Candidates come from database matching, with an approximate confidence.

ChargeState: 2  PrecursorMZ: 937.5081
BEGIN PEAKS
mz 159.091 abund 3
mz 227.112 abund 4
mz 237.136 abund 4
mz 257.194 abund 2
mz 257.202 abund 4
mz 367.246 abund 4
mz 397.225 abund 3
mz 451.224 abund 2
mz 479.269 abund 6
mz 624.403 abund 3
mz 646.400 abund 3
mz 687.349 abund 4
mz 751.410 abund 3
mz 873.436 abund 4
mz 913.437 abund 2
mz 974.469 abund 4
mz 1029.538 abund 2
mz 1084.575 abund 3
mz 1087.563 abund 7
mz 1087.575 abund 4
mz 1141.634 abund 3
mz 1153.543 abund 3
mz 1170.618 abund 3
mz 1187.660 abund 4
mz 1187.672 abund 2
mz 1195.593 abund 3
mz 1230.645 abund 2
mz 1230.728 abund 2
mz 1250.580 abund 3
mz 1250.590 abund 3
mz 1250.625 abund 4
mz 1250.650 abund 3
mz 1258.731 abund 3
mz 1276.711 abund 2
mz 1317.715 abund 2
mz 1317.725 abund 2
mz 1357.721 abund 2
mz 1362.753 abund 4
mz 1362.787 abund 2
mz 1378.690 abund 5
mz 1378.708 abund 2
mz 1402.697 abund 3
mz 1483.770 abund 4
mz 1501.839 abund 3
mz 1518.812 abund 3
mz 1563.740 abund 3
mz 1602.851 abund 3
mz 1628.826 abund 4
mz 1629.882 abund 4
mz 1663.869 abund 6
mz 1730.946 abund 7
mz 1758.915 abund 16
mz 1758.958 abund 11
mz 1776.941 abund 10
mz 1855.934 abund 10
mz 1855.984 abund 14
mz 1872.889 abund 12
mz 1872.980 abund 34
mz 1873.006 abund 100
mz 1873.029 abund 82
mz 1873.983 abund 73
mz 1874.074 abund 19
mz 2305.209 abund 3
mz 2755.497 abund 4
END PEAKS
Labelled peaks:
- y6, 687.349
- y7 +W, 873.436
- y8 +T, 974.469
- y9 +L, 1087.563
- y10 +Y, 1250.625
- y11 +K, 1378.708
- y13 +RE, 1663.869
- b3 +LPR, 367.246
- b5 +EK, 624.403
- b9, 1187.660
- b10 +A, 1258.731
- b12 +SR, 1501.839
- b12 2+, 751.410
- b13 +Q, 1629.882
- b14 +E, 1758.915
- y2-H2O, 227.112
- b4-NH3, 479.269
- b9-NH3, 1170.618
- b12-H2O, 1483.770
- a14, 1730.946
- precursor, 1873.983
- immonium W, 159.091
Ranking:
  LPREKYLTWASRQEP (0.99)
Modified residues: none
Molecular formula: C85H132N24O24
Intensity explained: 30%
Bonds covered: 12 of 14
Residues the ladder does not order: L1-P2, S11-R12

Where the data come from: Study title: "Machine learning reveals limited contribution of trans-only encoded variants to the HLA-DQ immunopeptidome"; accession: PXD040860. The sample is from Homo sapiens. Experimental condition: run type: fraction series; strain: IHW09100; material: HLA-homozygous B lymphoblastoid cells; medium: RPMI with 15% fetal bovine serum and sodium pyruvate; extract: HLA-DQ-bound peptides (SPVL3 antibody affinity eluate); fraction: RP-HPLC fraction 20. These peptides were analyzed without prior protease digestion. The experiment used TripleTOF 5600 as its mass spectrometer.